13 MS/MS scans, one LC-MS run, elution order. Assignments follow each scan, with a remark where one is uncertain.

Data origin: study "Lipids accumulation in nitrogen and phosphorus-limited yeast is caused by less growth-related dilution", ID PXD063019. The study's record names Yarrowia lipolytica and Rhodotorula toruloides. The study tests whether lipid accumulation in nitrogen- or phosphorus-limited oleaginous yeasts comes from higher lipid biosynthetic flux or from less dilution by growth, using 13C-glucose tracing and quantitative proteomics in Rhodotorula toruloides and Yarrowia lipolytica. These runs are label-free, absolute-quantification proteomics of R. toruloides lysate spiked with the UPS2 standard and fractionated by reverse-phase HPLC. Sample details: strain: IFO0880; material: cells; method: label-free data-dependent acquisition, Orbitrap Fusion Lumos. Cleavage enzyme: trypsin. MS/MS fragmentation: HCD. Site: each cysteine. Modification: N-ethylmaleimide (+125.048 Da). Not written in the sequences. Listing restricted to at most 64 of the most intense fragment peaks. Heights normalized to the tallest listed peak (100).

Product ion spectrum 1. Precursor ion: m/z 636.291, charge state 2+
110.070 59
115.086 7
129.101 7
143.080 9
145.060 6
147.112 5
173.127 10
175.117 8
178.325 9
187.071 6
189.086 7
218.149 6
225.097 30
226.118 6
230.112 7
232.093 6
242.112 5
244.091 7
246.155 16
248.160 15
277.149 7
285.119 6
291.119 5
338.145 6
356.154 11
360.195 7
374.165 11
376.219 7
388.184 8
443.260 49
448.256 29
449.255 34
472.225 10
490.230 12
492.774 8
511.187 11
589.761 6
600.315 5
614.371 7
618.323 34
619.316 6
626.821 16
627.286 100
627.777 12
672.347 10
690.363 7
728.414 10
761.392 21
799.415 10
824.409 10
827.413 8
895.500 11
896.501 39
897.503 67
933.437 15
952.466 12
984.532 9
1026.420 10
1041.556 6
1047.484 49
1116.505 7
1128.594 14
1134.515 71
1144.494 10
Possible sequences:
#1 HSNGDAW[Oxidation]LEAR, 70%
Precursor neutral mass: 1270.567 Da
Interpreted peaks:
m/z 175.117: y1
m/z 246.155: y2
m/z 690.363: y5
m/z 761.392: y6
m/z 933.437: y8
m/z 1047.484: y9
m/z 1134.515: y10
m/z 225.097: b2
m/z 511.187: b5
m/z 1026.420: b9
m/z 672.347: y5-H2O
m/z 1116.505: y10-H2O
m/z 627.286: p-H2O(2+)
m/z 627.777: p-NH3(2+)
m/z 187.071: internal DA
m/z 244.091: internal GDA
m/z 110.070: Imm-H

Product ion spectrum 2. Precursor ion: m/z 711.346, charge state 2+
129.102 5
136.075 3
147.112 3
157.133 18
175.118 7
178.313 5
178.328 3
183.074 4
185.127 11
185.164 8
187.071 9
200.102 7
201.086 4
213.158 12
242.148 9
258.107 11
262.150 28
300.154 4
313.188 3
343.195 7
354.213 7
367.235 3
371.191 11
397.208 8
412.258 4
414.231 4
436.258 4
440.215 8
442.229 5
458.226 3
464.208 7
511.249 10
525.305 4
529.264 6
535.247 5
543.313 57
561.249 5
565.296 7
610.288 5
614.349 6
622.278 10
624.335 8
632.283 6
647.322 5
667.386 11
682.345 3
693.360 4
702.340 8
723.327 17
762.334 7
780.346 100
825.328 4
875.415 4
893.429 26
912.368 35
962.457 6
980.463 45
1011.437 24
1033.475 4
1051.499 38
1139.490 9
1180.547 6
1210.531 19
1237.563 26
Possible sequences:
#1 ALGEASIGTSASDSR, 99%
Calculated mass: 1420.6794 Da; Precursor neutral mass: 1420.677 Da; Specificity: one end was not made by the enzyme
Interpreted peaks:
m/z 175.118: y1
m/z 262.150: y2
m/z 464.208: y4
m/z 535.247: y5
m/z 622.278: y6
m/z 723.327: y7
m/z 780.346: y8
m/z 893.429: y9
m/z 980.463: y10
m/z 1051.499: y11
m/z 1180.547: y12
m/z 1237.563: y13
m/z 185.127: b2
m/z 242.148: b3
m/z 371.191: b4
m/z 442.229: b5
m/z 529.264: b6
m/z 762.334: y8-H2O
m/z 875.415: y9-H2O
m/z 962.457: y10-H2O
m/z 511.249: b6-H2O
m/z 624.335: b7-H2O
m/z 157.133: a2
m/z 343.195: a4
m/z 414.231: a5
m/z 702.340: p-H2O(2+)
m/z 183.074: internal EA-H2O
m/z 187.071: internal GE
m/z 201.086: internal EA
m/z 258.107: internal GEA
m/z 300.154: internal LGE

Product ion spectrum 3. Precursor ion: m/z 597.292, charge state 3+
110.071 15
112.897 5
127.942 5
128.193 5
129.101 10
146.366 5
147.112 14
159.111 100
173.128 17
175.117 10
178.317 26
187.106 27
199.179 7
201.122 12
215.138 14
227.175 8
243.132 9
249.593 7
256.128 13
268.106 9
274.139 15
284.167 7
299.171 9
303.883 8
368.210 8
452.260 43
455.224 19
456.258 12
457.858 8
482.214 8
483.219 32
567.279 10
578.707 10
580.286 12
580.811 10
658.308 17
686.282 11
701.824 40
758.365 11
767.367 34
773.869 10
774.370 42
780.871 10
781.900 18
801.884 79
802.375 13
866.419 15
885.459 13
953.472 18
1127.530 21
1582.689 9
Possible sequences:
#1 SVSLSSTSSSVAEDPAHK with an M+1 precursor, 99%
Calculated mass: 1787.8537 Da; Precursor neutral mass: 1788.854 Da (M+1 peak)
Interpreted peaks:
m/z 147.112: y1
m/z 284.167: y2
m/z 452.260: y4
m/z 567.279: y5
m/z 767.367: y7
m/z 953.472: y9
m/z 1127.530: y11
m/z 658.308: y13(2+)
m/z 701.824: y14(2+)
m/z 758.365: y15(2+)
m/z 801.884: y16(2+)
m/z 187.106: b2
m/z 274.139: b3
m/z 129.101: y1-H2O
m/z 256.128: b3-H2O
m/z 159.111: a2
m/z 173.128: internal SL-CO
m/z 201.122: internal SL
m/z 110.071: Imm-H

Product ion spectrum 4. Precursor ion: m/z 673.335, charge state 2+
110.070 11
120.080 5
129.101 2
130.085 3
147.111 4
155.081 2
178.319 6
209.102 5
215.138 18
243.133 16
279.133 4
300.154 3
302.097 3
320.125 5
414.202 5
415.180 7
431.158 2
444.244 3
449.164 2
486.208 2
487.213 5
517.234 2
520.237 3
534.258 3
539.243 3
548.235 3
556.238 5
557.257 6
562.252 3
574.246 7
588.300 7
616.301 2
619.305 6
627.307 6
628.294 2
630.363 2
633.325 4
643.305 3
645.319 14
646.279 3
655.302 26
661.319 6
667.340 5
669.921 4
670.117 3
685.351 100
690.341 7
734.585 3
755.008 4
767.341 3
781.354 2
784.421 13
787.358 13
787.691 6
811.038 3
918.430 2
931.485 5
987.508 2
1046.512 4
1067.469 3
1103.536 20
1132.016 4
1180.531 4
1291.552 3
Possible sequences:
#1 LEGDFVPPQSEK, 99%
Calculated mass: 1344.6561 Da; Precursor neutral mass: 1344.655 Da
Interpreted peaks:
m/z 147.111: y1
m/z 588.300: y5
m/z 685.351: y6
m/z 784.421: y7
m/z 931.485: y8
m/z 1046.512: y9
m/z 1103.536: y10
m/z 243.133: b2
m/z 300.154: b3
m/z 415.180: b4
m/z 562.252: b5
m/z 661.319: b6
m/z 129.101: y1-H2O
m/z 130.085: y1-NH3
m/z 667.340: y6-H2O
m/z 643.305: b6-H2O
m/z 215.138: a2
m/z 534.258: a5
m/z 633.325: a6
m/z 302.097: internal EGD
m/z 320.125: internal GDF
m/z 449.164: internal EGDF
m/z 539.243: internal PPQSE
m/z 120.080: Imm-F

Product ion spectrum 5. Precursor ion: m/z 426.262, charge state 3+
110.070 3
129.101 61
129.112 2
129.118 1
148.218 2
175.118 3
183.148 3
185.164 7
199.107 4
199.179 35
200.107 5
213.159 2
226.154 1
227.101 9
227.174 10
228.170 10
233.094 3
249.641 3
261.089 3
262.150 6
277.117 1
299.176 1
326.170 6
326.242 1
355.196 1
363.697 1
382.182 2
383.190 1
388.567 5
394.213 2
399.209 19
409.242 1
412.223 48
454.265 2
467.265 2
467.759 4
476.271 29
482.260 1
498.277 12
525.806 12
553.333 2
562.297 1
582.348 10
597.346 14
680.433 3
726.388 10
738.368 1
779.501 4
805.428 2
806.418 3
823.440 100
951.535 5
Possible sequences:
#1 IIVKPEVVHSR, 99%
Calculated mass: 1275.7663 Da; Precursor neutral mass: 1275.764 Da; Specificity: one end was not made by the enzyme
Interpreted peaks:
m/z 175.118: y1
m/z 262.150: y2
m/z 399.209: y3
m/z 200.107: y3(2+)
m/z 498.277: y4
m/z 249.641: y4(2+)
m/z 597.346: y5
m/z 299.176: y5(2+)
m/z 726.388: y6
m/z 363.697: y6(2+)
m/z 823.440: y7
m/z 412.223: y7(2+)
m/z 951.535: y8
m/z 476.271: y8(2+)
m/z 525.806: y9(2+)
m/z 582.348: y10(2+)
m/z 388.567: y10(3+)
m/z 227.174: b2
m/z 326.242: b3
m/z 680.433: b6
m/z 779.501: b7
m/z 382.182: y3-NH3
m/z 805.428: y7-H2O
m/z 806.418: y7-NH3
m/z 467.265: y8-H2O(2+)
m/z 467.759: y8-NH3(2+)
m/z 199.179: a2
m/z 185.164: internal IV-CO
m/z 199.107: internal PE-CO
m/z 213.159: internal IV
m/z 226.154: internal KP
m/z 227.101: internal PE
m/z 228.170: internal VK
m/z 326.170: internal PEV
m/z 355.196: internal KPE
m/z 454.265: internal VKPE
m/z 562.297: internal PEVVH
m/z 110.070: Imm-H
m/z 129.112: Imm-R

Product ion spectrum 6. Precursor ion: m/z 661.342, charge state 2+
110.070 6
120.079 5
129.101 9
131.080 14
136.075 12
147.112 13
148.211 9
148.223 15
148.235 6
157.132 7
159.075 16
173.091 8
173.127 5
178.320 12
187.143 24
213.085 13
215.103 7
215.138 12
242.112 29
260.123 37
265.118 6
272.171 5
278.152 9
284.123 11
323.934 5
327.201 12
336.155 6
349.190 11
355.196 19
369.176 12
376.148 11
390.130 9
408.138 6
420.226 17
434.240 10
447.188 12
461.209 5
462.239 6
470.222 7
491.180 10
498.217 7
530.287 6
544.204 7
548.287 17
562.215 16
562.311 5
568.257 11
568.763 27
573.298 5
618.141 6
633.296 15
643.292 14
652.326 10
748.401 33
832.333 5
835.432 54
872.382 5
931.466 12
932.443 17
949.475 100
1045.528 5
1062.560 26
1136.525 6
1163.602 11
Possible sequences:
#1 SATLNSSIQAAMK, 99%
Calculated mass: 1320.6708 Da; Precursor neutral mass: 1320.669 Da; Specificity: one end was not made by the enzyme
Interpreted peaks:
m/z 147.112: y1
m/z 278.152: y2
m/z 349.190: y3
m/z 420.226: y4
m/z 548.287: y5
m/z 748.401: y7
m/z 835.432: y8
m/z 949.475: y9
m/z 1062.560: y10
m/z 1163.602: y11
m/z 159.075: b2
m/z 260.123: b3
m/z 129.101: y1-H2O
m/z 931.466: y9-H2O
m/z 932.443: y9-NH3
m/z 1045.528: y10-NH3
m/z 573.298: y11-H2O(2+)
m/z 242.112: b3-H2O
m/z 355.196: b4-H2O
m/z 470.222: b5-NH3
m/z 131.080: a2
m/z 652.326: p-H2O(2+)
m/z 173.091: internal AT
m/z 187.143: internal TL-CO
m/z 215.138: internal TL

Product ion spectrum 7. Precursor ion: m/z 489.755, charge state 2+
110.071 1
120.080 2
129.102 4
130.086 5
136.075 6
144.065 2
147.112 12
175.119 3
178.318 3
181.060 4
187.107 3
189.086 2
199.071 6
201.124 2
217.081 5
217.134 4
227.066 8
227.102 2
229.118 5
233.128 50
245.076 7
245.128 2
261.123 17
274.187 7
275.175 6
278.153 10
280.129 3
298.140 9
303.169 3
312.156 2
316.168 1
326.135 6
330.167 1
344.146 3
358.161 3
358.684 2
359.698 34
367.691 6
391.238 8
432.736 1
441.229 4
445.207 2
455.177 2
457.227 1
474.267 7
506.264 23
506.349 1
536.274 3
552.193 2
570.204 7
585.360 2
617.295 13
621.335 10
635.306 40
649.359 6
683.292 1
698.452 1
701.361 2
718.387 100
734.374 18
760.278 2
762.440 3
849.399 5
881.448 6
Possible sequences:
#1 PYPFAEVR, 99%
Calculated mass: 977.4971 Da; Precursor neutral mass: 977.495 Da
Interpreted peaks:
m/z 175.119: y1
m/z 274.187: y2
m/z 474.267: y4
m/z 621.335: y5
m/z 718.387: y6
m/z 359.698: y6(2+)
m/z 881.448: y7
m/z 441.229: y7(2+)
m/z 261.123: b2
m/z 701.361: y6-NH3
m/z 233.128: a2
m/z 201.124: internal EV-CO
m/z 217.134: internal PF-CO
m/z 229.118: internal EV
m/z 245.128: internal PF
m/z 316.168: internal PFA
m/z 445.207: internal PFAE
m/z 120.080: Imm-F
m/z 136.075: Imm-Y

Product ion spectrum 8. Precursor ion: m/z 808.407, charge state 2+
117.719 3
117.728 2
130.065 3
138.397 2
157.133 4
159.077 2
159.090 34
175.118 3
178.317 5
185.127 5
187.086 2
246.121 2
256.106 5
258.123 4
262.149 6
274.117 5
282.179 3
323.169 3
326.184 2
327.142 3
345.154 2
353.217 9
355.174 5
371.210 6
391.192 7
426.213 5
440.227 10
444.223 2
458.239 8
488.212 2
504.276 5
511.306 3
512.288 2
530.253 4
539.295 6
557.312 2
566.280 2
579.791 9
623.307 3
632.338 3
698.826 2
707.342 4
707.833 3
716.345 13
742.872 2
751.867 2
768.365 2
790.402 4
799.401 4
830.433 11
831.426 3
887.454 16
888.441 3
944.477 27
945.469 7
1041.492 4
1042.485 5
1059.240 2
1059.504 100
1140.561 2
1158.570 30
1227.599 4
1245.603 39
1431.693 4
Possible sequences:
#1 IAWSVN[Deamidated]GGPTQIESR, 99%
Calculated mass: 1614.8002 Da; Precursor neutral mass: 1614.799 Da
Interpreted peaks:
m/z 175.118: y1
m/z 262.149: y2
m/z 391.192: y3
m/z 504.276: y4
m/z 632.338: y5
m/z 830.433: y7
m/z 887.454: y8
m/z 944.477: y9
m/z 1059.504: y10
m/z 530.253: y10(2+)
m/z 1158.570: y11
m/z 579.791: y11(2+)
m/z 1245.603: y12
m/z 623.307: y12(2+)
m/z 1431.693: y13
m/z 716.345: y13(2+)
m/z 751.867: y14(2+)
m/z 185.127: b2
m/z 371.210: b3
m/z 458.239: b4
m/z 557.312: b5
m/z 1041.492: y10-H2O
m/z 1042.485: y10-NH3
m/z 1140.561: y11-H2O
m/z 1227.599: y12-H2O
m/z 707.342: y13-H2O(2+)
m/z 707.833: y13-NH3(2+)
m/z 440.227: b4-H2O
m/z 539.295: b5-H2O
m/z 768.365: b8-H2O
m/z 157.133: a2
m/z 799.401: p-H2O(2+)
m/z 246.121: internal WS-CO
m/z 256.106: internal WS-H2O
m/z 258.123: internal AW
m/z 274.117: internal WS
m/z 327.142: internal AWS-H2O
m/z 345.154: internal AWS
m/z 444.223: internal AWSV
m/z 488.212: internal WSVN[Deamidated]
m/z 159.090: Imm-W

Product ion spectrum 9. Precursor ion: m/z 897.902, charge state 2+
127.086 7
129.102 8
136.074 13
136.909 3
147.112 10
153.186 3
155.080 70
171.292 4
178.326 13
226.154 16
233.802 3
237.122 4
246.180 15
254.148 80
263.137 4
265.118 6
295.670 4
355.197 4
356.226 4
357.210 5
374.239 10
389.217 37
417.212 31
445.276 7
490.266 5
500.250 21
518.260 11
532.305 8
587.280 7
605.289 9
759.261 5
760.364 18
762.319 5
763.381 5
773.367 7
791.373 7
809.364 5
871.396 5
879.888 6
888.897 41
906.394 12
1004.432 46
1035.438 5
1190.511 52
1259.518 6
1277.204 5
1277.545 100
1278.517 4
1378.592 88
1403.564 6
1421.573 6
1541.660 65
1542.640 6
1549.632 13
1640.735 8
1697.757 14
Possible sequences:
#1 PGVYTSWDECSAQVK, 99%
Calculated mass: 1793.7931 Da; Precursor neutral mass: 1793.789 Da
Interpreted peaks:
m/z 147.112: y1
m/z 246.180: y2
m/z 374.239: y3
m/z 445.276: y4
m/z 532.305: y5
m/z 760.364: y6
m/z 1004.432: y8
m/z 1190.511: y9
m/z 1277.545: y10
m/z 1378.592: y11
m/z 1541.660: y12
m/z 1640.735: y13
m/z 1697.757: y14
m/z 155.080: b2
m/z 254.148: b3
m/z 417.212: b4
m/z 518.260: b5
m/z 605.289: b6
m/z 791.373: b7
m/z 906.394: b8
m/z 1035.438: b9
m/z 1421.573: b12
m/z 1549.632: b13
m/z 129.102: y1-H2O
m/z 356.226: y3-H2O
m/z 357.210: y3-NH3
m/z 871.396: y7-H2O
m/z 1259.518: y10-H2O
m/z 762.319: y12-H2O(2+)
m/z 500.250: b5-H2O
m/z 587.280: b6-H2O
m/z 773.367: b7-H2O
m/z 1403.564: b12-H2O
m/z 127.086: a2
m/z 226.154: a3
m/z 389.217: a4
m/z 490.266: a5
m/z 888.897: p-H2O(2+)
m/z 237.122: internal YT-CO
m/z 263.137: internal VY
m/z 265.118: internal YT
m/z 136.074: Imm-Y

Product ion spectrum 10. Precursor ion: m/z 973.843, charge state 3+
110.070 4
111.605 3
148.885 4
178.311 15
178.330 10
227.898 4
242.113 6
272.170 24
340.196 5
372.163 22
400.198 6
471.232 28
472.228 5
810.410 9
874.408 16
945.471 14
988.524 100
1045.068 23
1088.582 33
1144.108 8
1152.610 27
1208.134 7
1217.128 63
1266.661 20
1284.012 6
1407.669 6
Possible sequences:
#1 ASTQVEQSLPSQVELPESVQVGTRPPR, 90%
Calculated mass: 2918.5098 Da; Precursor neutral mass: 2918.507 Da; Specificity: one end was not made by the enzyme
Interpreted peaks:
m/z 272.170: y2
m/z 988.524: y18(2+)
m/z 1045.068: y19(2+)
m/z 1088.582: y20(2+)
m/z 1152.610: y21(2+)
m/z 1217.128: y22(2+)
m/z 1266.661: y23(2+)
m/z 1208.134: y22-H2O(2+)
m/z 242.113: b3-H2O

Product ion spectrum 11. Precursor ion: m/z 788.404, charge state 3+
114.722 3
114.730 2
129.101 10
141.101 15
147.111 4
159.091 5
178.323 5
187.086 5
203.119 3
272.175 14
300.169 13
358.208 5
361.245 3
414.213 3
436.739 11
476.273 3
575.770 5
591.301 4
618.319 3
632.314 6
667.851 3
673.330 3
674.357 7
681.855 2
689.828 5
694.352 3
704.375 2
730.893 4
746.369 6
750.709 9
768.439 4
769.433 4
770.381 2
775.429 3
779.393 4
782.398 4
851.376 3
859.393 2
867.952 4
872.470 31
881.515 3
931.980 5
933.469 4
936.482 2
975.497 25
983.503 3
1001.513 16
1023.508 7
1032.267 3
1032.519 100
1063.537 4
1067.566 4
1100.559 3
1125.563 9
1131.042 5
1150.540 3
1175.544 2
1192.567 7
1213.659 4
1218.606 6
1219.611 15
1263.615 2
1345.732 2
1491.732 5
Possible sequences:
#1 LWNSQH[Oxidation]RPDLVEPALDDTLK, 65%
#2 LWNSQHRP[Oxidation]DLVEPALDDTLK, 5%
Precursor neutral mass: 2362.190 Da
Interpreted peaks under the best match:
m/z 147.111: y1
m/z 361.245: y3
m/z 476.273: y4
m/z 591.301: y5
m/z 704.375: y6
m/z 775.429: y7
m/z 872.470: y8
m/z 436.739: y8(2+)
m/z 1001.513: y9
m/z 1213.659: y11
m/z 867.952: y15(2+)
m/z 931.980: y16(2+)
m/z 975.497: y17(2+)
m/z 1032.519: y18(2+)
m/z 1125.563: y19(2+)
m/z 750.709: y19(3+)
m/z 300.169: b2
m/z 414.213: b3
m/z 1150.540: b9
m/z 575.770: b9(2+)
m/z 1263.615: b10
m/z 632.314: b10(2+)
m/z 681.855: b11(2+)
m/z 1491.732: b12
m/z 746.369: b12(2+)
m/z 129.101: y1-H2O
m/z 983.503: y9-H2O
m/z 1023.508: y18-H2O(2+)
m/z 673.330: b11-NH3(2+)
m/z 272.175: a2
m/z 782.398: p-H2O(3+)
m/z 159.091: Imm-W

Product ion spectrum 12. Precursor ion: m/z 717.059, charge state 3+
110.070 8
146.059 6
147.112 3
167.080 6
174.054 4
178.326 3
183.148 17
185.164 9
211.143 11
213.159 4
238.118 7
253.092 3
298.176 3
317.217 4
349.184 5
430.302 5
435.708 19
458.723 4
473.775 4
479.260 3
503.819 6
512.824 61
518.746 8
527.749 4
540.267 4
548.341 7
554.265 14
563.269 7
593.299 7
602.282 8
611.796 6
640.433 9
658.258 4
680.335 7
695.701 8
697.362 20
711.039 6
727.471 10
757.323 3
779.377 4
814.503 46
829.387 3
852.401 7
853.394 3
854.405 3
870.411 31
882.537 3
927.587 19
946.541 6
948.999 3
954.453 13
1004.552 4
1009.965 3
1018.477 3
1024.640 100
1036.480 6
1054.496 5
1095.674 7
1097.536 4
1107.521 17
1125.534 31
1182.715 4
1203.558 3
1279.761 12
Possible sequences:
#1 LVEHNSW[Trp->Kynurenin]PSAPLSSPIIGLK, 90%
Calculated mass: 2148.1579 Da; Precursor neutral mass: 2148.155 Da
Interpreted peaks:
m/z 147.112: y1
m/z 317.217: y3
m/z 430.302: y4
m/z 640.433: y6
m/z 727.471: y7
m/z 814.503: y8
m/z 927.587: y9
m/z 1024.640: y10
m/z 512.824: y10(2+)
m/z 1095.674: y11
m/z 548.341: y11(2+)
m/z 1182.715: y12
m/z 1279.761: y13
m/z 213.159: b2
m/z 479.260: b4
m/z 593.299: b5
m/z 680.335: b6
m/z 870.411: b7
m/z 435.708: b7(2+)
m/z 1054.496: b9
m/z 527.749: b9(2+)
m/z 1125.534: b10
m/z 563.269: b10(2+)
m/z 611.796: b11(2+)
m/z 503.819: y10-H2O(2+)
m/z 852.401: b7-H2O
m/z 1036.480: b9-H2O
m/z 518.746: b9-H2O(2+)
m/z 1107.521: b10-H2O
m/z 554.265: b10-H2O(2+)
m/z 185.164: a2
m/z 1097.536: a10
m/z 183.148: internal PL-CO
m/z 211.143: internal PL
m/z 298.176: internal PLS
m/z 110.070: Imm-H

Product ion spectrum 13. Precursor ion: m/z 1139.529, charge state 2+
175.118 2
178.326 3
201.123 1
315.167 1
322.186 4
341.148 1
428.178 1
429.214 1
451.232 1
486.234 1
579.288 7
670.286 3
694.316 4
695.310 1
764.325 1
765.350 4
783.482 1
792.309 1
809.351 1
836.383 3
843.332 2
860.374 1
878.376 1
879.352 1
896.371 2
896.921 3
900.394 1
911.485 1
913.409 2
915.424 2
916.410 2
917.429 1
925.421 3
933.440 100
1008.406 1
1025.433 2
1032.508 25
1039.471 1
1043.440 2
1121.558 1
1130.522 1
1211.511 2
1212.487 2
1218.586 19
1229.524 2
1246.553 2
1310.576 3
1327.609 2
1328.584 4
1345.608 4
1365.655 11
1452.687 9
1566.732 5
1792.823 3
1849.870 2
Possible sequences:
#1 SLNNGPENSFWVPAADQEFR, 99%
Calculated mass: 2277.0451 Da; Precursor neutral mass: 2277.043 Da; Specificity: one end was not made by the enzyme
Interpreted peaks:
m/z 175.118: y1
m/z 322.186: y2
m/z 451.232: y3
m/z 579.288: y4
m/z 694.316: y5
m/z 765.350: y6
m/z 836.383: y7
m/z 933.440: y8
m/z 1032.508: y9
m/z 1218.586: y10
m/z 1365.655: y11
m/z 1452.687: y12
m/z 1566.732: y13
m/z 1792.823: y15
m/z 896.921: y15(2+)
m/z 1849.870: y16
m/z 925.421: y16(2+)
m/z 1039.471: y18(2+)
m/z 201.123: b2
m/z 315.167: b3
m/z 429.214: b4
m/z 486.234: b5
m/z 913.409: b9
m/z 1246.553: b11
m/z 1345.608: b12
m/z 915.424: y8-H2O
m/z 916.410: y8-NH3
m/z 695.310: b7-NH3
m/z 809.351: b8-NH3
m/z 896.371: b9-NH3
m/z 1043.440: b10-NH3
m/z 1229.524: b11-NH3
m/z 1327.609: b12-H2O
m/z 1328.584: b12-NH3
m/z 1130.522: p-H2O(2+)
m/z 341.148: internal PEN
m/z 428.178: internal PENS